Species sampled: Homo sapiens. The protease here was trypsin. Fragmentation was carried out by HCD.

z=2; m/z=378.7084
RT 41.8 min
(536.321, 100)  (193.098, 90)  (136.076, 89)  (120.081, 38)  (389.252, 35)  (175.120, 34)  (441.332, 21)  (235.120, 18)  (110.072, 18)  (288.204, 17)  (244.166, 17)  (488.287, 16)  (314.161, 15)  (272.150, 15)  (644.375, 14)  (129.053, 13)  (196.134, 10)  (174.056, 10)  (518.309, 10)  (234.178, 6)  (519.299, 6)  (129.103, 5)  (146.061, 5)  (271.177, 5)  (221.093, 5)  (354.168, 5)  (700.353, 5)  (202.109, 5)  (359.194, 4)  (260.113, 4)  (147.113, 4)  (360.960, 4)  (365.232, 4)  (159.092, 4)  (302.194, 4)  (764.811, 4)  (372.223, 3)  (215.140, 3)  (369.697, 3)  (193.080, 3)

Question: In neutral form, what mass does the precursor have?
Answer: Applying (m/z − 1.00728) × 2 yields 755.402 Da.

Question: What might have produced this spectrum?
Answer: GYFTLR - 0.95

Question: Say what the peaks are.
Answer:
| m/z | ion |
|---|---|
| 120.081 | imm. F |
| 136.076 | imm. Y |
| 175.120 | y(1) |
| 193.098 | a(2) |
| 215.140 | internal TL |
| 221.093 | b(2) |
| 271.177 | y(2)-NH3 |
| 288.204 | y(2) |
| 372.223 | y(3)-NH3 |
| 389.252 | y(3) |
| 518.309 | y(4)-H2O |
| 519.299 | y(4)-NH3 |
| 536.321 | y(4) |

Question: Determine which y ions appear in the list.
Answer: y1, y2, y3 and y4.

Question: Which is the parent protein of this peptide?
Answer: General transcription factor 3C polypeptide 4 (GTF3C4, Q9UKN8), residues 352 to 357.